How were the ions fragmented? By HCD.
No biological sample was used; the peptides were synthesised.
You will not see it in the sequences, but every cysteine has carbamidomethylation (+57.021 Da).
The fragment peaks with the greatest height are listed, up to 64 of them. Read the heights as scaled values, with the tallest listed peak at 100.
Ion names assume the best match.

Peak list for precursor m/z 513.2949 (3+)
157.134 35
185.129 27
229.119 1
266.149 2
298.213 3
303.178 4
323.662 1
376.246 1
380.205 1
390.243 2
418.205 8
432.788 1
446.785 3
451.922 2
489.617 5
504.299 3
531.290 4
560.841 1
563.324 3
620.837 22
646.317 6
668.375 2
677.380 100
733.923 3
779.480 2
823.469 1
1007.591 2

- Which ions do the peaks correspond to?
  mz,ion
303.18,y3 +GAR
418.21,y4 +D
531.29,y5 +L
266.15,y5++
646.32,y6 +D
323.66,y6++
380.21,y7++ +L
563.32,y10++ +RPL
620.84,y11++ +D
677.38,y12++ +L
451.92,y12+++
733.92,y13++ +L
489.62,y13+++
185.13,b2 +AL
298.21,b3 +L
779.48,b7
390.24,b7++
446.79,b8++ +L
1007.59,b9 +D
504.30,b9++
560.84,b10++ +L
668.38,y12-H2O++
157.13,a2
229.12,internal LD

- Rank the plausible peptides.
  ALLDRPLLDLDGAR
Match confidence: 99%